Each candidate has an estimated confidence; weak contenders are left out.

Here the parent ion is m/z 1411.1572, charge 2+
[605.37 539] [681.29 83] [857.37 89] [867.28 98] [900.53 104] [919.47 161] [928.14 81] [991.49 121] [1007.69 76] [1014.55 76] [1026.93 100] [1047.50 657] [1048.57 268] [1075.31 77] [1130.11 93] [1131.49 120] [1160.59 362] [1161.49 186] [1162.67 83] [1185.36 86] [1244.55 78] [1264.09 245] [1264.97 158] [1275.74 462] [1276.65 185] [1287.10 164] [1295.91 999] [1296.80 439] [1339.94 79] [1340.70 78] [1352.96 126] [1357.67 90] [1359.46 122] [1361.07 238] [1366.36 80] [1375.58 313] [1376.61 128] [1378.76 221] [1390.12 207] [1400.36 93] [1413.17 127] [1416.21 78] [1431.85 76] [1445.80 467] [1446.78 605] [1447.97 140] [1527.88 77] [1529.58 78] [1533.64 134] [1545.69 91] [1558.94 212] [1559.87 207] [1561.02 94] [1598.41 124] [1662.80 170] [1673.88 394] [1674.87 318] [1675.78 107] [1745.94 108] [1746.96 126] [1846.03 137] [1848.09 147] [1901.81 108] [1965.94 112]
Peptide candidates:
#1 TEPM(ox)AWNETADLGLDIGAQGEPLGYR at M+1	0.85
Modified residues: oxidation on M4 | Molecular formula: C122H186N32O43S | Explained intensity: 53% | Organism: Homo sapiens | Observed mass: 2820.300 Da (M+1 peak)
What each peak is:
y5	605.37
y8	919.47
y10	1047.50
y10+i	1048.57
y11	1160.59
y11+i	1161.49
b11-H2O	1244.55
y12	1275.74
y12+i	1276.65
y24(2+)	1295.91
b12-H2O	1357.67
b12	1375.58
b12+i	1376.61
y14	1445.80
b14-H2O	1527.88
b14	1545.69
y15	1558.94
y15+i	1559.87
y16	1673.88
y16+i	1674.87
y18	1846.03
b18	1901.81

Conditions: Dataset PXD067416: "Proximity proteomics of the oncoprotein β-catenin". The origin of the sample is Homo sapiens. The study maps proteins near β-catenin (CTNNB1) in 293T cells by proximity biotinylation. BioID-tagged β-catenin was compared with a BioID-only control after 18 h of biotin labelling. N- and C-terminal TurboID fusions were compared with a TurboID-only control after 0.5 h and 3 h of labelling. Recorded for this sample: strain: HEK293T; material: cells, streptavidin pull-down of biotinylated proteins; genotype: BioID-CTNNB1 fusion, transient; treatment: biotin; dose: 50 µM biotin; time: 18 h biotin labelling; medium: DMEM with 10% fetal bovine serum. Cleavage enzyme: trypsin. For these measurements the instrument was LTQ Orbitrap Velos and fragmentation was done by CID. Fragments were measured at unit resolution, so match them within 0.5 m/z.